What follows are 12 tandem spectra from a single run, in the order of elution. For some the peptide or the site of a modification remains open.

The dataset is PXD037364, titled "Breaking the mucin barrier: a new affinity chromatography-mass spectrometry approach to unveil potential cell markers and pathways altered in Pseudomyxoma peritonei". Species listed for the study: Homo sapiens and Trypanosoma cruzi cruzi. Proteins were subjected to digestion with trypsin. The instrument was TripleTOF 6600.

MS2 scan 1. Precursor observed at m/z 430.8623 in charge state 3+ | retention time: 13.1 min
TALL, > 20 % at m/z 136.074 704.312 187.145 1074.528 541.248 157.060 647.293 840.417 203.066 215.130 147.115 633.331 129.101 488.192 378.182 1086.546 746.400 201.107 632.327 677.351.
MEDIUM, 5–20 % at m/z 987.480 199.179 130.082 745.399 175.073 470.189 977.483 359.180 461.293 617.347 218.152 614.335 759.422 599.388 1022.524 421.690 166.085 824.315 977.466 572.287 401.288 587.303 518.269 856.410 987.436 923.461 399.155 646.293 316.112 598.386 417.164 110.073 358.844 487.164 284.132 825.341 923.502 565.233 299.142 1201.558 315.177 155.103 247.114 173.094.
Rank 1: AEDTAVYYC[Carbamidomethyl]AK - confident
Elemental formula: C56H83N13O20S; Precursor error: +4.1 ppm
Interpreted peaks: 136.074 [Y immonium], 704.312 [y5+], 541.248 [y4+], 147.115 [y1+], 378.182 [y3+], 470.189 [b5-H2O+], 218.152 [y2+], 399.155 [b4-H2O+], 316.112 [b3+], 417.164 [b4+], 487.164 [int(YYC[Carbamidomethyl])], 173.094 [a2+]

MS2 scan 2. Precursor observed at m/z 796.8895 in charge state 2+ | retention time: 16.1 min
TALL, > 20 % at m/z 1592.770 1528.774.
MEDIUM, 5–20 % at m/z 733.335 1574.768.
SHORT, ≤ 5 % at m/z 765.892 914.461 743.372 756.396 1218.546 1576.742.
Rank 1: ERESLQQM[Oxidation]AEVTR - possible
Interpreted peaks: 1592.770 [p+], 743.372 [b6+], 1218.546 [b10+]

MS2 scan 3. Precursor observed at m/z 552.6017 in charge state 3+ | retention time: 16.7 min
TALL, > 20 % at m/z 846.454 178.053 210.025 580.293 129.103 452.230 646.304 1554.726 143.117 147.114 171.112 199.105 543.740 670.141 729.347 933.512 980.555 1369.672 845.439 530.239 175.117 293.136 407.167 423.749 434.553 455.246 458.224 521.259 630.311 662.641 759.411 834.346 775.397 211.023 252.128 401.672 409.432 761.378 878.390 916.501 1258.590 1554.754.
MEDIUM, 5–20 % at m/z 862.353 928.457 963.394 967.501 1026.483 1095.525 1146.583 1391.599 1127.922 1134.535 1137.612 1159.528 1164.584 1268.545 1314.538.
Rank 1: TPAQYDASELKASM[Oxidation]K - confident
Elemental formula: C70H114N18O26S; Precursor error: -2.4 ppm
Interpreted peaks: 147.114 [y1+], 171.112 [a2+], 199.105 [b2+], 729.347 [y13++], 455.246 [y8++], 834.346 [b8+], 252.128 [b3-H2O+], 916.501 [y9-CH4SO+], 1258.590 [y11+], 1554.754 [y14+], 963.394 [b9+], 1095.525 [y10+]

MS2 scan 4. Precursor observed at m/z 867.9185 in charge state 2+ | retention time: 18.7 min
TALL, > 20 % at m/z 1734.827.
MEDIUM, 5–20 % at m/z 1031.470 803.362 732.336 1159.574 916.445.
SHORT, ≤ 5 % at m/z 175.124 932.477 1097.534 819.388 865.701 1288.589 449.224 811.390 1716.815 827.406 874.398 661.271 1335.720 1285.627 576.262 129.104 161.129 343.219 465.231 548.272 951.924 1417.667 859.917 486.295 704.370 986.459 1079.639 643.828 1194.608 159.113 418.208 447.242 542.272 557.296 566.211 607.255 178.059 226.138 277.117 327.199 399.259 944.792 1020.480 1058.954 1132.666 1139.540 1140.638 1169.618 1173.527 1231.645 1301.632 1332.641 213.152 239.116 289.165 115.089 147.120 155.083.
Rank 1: IGFEEKDIAANEENR - confident
Elemental formula: C73H115N21O28; Precursor error: +0.2 ppm
Interpreted peaks: 1734.827 [p+], 1031.470 [y9+], 803.362 [y7+], 732.336 [y6+], 1159.574 [y10+], 916.445 [y8+], 932.477 [b8+], 819.388 [b7+], 1288.589 [y11+], 811.390 [y14++], 576.262 [b5+], 548.272 [a5+], 1417.667 [y12+], 704.370 [b6+], 418.208 [y3+], 289.165 [y2+]

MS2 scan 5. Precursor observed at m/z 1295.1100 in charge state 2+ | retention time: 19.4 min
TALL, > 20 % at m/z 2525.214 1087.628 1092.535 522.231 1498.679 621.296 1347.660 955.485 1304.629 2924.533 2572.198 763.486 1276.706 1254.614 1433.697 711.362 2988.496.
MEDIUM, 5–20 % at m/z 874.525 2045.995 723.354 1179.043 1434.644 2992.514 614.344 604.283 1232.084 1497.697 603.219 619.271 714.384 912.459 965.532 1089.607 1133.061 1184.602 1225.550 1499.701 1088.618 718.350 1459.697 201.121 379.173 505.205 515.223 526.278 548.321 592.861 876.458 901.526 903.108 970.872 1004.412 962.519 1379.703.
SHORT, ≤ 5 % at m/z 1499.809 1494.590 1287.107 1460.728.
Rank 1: RSYDVPPPPM[Oxidation]EPDHPFYSNISK - probable
Elemental formula: C117H169N29O36S; Precursor error: +1.9 ppm
Interpreted peaks: 1092.535 [y9+], 522.231 [b4+], 621.296 [b5+], 955.485 [y8+], 1304.629 [y11+], 1433.697 [y12+], 711.362 [y6+], 604.283 [b5-NH3+], 1497.697 [b13+], 912.459 [b8+], 718.350 [b6+], 505.205 [b4-NH3+]

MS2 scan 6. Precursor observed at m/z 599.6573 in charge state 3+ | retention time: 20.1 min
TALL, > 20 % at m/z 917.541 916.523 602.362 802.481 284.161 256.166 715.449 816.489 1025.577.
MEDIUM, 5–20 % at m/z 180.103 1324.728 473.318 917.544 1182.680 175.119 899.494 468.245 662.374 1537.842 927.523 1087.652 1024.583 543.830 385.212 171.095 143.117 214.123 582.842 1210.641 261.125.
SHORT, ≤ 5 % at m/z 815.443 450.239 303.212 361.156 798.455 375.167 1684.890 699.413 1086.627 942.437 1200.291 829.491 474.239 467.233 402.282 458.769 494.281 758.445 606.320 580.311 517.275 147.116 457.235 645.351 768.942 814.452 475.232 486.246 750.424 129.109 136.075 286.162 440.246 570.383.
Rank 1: IM[Oxidation]NVIGEPIDERGPIK - probable
Elemental formula: C78H133N21O25S; Precursor error: -0.1 ppm
Interpreted peaks: 662.374 [y12++], 927.523 [y8+], 1024.583 [y9+], 1210.641 [y11+], 261.125 [b2+], 375.167 [b3+], 699.413 [y6+], 474.239 [b4+], 814.452 [y7+], 570.383 [y5+]

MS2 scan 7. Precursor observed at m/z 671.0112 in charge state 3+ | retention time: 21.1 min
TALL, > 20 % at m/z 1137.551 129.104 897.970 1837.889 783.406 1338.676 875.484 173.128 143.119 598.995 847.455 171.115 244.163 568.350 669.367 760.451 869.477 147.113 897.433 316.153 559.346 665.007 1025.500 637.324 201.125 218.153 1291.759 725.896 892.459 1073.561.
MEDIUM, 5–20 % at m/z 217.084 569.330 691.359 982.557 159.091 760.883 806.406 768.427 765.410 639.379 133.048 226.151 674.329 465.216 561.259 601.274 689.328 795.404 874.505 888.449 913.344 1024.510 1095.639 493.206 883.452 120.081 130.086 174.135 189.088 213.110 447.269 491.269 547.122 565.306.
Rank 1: SETKDLLFRDDTVC[Carbamidomethyl]LAK - confident
Elemental formula: C86H143N23O30S; Precursor error: +1.3 ppm
Interpreted peaks: 129.104 [y1-H2O+], 897.970 [y15++], 783.406 [y13++], 847.455 [y14++], 147.113 [y1+], 897.433 [b15++], 316.153 [int(DTV)], 665.007 [p-H2O+++], 201.125 [y2-NH3+], 218.153 [y2+], 725.896 [y12++], 1073.561 [b9-NH3+], 217.084 [b2+], 760.883 [b13++], 806.406 [y7+], 674.329 [b6+], 561.259 [b5+], 888.449 [b15-H2O++], 120.081 [F immonium], 130.086 [y1-NH3+], 189.088 [a2+], 491.269 [y4+], 565.306 [y14+++]

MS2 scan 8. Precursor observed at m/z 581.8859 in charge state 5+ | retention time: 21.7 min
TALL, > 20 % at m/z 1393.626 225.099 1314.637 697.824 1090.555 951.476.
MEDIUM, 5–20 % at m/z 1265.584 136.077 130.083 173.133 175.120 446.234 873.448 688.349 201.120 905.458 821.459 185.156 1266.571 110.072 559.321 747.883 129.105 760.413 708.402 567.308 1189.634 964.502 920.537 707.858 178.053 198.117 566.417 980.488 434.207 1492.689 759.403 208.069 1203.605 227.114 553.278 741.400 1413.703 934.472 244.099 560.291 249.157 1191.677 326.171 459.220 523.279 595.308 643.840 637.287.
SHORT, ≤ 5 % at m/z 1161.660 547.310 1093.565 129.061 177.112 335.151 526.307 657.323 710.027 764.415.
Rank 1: SHPEVSIEHLGQVVQC[Carbamidomethyl]SREEGLVC[Carbamidomethyl]R - probable
Elemental formula: C120H197N39O41S2; Precursor error: -1.4 ppm
Interpreted peaks: 1393.626 [y11+], 225.099 [b2+], 1314.637 [b12+], 1265.584 [y10+], 175.120 [y1+], 110.072 [H immonium], 747.883 [b14-H2O++], 1492.689 [y12+], 553.278 [y9++], 1413.703 [b13+], 326.171 [int(PEV)], 637.287 [b6+], 547.310 [y4+], 335.151 [y2+]

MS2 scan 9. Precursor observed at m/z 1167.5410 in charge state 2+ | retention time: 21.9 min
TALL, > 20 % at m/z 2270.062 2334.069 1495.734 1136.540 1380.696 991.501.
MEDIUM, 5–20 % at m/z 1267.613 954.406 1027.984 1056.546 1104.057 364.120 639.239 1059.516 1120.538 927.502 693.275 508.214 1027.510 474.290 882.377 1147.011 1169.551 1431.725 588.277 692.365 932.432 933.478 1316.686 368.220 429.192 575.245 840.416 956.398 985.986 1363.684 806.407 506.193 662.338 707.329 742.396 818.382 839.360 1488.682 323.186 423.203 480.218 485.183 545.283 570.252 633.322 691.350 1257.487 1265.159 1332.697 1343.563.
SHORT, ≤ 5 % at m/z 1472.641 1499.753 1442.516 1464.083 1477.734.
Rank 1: TDM[Oxidation]FQTVDLFEGKDM[Oxidation]AAVQR - probable
Elemental formula: C99H156N26O35S2; Precursor error: +0.3 ppm
Interpreted peaks: 2334.069 [p+], 1495.734 [y13+], 1380.696 [y12+], 991.501 [y9+], 1267.613 [y11+], 954.406 [b8+], 1056.546 [y10-CH4SO+], 364.120 [b3+], 639.239 [b5+], 1059.516 [y18++], 1120.538 [y10+], 927.502 [y9-CH4SO+], 1027.510 [y18-CH4SO++], 1431.725 [y13-CH4SO+], 575.245 [b5-CH4SO+], 985.986 [y17++], 1363.684 [y12-NH3+], 839.360 [b7+], 691.350 [y6+], 1343.563 [b11+], 1477.734 [y13-H2O+]

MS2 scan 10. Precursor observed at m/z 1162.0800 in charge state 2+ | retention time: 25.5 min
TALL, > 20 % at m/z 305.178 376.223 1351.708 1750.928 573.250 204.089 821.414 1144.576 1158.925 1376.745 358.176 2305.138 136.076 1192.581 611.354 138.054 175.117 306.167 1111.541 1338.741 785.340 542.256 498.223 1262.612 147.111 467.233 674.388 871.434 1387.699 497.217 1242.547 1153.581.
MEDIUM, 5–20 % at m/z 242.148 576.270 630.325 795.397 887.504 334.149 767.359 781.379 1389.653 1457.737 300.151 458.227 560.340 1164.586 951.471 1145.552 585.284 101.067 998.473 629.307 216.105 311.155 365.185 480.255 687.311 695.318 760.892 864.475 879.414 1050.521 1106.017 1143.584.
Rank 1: LSQEDPDYGIRDLFNAIATGK - probable
Elemental formula: C102H159N27O35; Precursor error: -1.6 ppm
Interpreted peaks: 305.178 [y3+], 376.223 [y4+], 1750.928 [y16+], 573.250 [b5+], 136.076 [Y immonium], 785.340 [b7+], 147.111 [y1+], 674.388 [y7+], 1153.581 [p-NH3++], 1389.653 [b12+], 458.227 [b4+], 560.340 [y6+], 695.318 [b12++]

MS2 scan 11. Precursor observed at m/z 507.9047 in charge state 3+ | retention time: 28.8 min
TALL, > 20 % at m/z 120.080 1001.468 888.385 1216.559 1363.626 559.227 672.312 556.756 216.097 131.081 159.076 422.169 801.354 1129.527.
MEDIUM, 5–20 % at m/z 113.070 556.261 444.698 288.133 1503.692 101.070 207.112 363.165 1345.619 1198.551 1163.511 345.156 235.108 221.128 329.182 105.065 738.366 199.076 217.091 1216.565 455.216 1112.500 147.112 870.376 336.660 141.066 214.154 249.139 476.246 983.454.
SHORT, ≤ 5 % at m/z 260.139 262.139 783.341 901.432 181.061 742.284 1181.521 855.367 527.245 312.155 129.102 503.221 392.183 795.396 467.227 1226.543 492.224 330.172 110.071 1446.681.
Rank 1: GTFSQLSELHC[Carbamidomethyl]DK - confident
Elemental formula: C64H100N18O23S; Precursor error: -0.4 ppm
Interpreted peaks: 120.080 [F immonium], 1001.468 [y8+], 888.385 [y7+], 1363.626 [y11+], 559.227 [y4+], 672.312 [y5+], 556.756 [y9-NH3++], 216.097 [int(SQ)], 131.081 [a2+], 159.076 [b2+], 422.169 [y3+], 801.354 [y6+], 1129.527 [y9+], 556.261 [y9-H2O++], 444.698 [y7++], 288.133 [b3-H2O+], 101.070 [Q immonium], 207.112 [int(FS-CO)], 363.165 [int(FSQ)], 1345.619 [y11-H2O+], 1198.551 [y10-H2O+], 345.156 [int(FSQ-H2O)], 235.108 [int(FS)], 329.182 [int(SQL)], 1216.565 [y10+], 455.216 [y11+++], 1112.500 [y9-NH3+], 147.112 [y1+], 870.376 [y7-H2O+], 336.660 [y5++], 141.066 [b2-H2O+], 476.246 [int(FSQL)], 983.454 [y8-H2O+], 262.139 [y2+], 783.341 [y6-H2O+], 129.102 [y1-H2O+], 503.221 [b5-H2O+], 467.227 [int(SELH)], 110.071 [H immonium]

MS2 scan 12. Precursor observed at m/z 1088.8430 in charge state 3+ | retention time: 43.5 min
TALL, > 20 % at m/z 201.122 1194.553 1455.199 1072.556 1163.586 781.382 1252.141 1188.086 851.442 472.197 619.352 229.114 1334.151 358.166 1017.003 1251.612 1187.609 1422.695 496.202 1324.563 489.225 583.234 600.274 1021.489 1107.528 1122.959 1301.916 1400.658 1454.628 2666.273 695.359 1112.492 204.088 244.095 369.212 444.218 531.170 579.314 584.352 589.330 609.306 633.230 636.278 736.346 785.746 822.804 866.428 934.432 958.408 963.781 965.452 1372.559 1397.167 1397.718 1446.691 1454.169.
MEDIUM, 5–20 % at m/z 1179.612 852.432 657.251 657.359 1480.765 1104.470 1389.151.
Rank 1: DIENQYETQITQIEHEVSSSGQEVQSSAK - probable
Elemental formula: C135H214N38O56; Precursor error: +0.2 ppm
Interpreted peaks: 201.122 [a2+], 1194.553 [y12+], 472.197 [b4+], 619.352 [y6+], 229.114 [b2+], 358.166 [b3+], 1251.612 [y23++], 1422.695 [y14+], 583.234 [b5-NH3+], 600.274 [b5+], 1107.528 [y11+], 965.452 [y18++], 1397.167 [y25++], 1454.169 [y26++]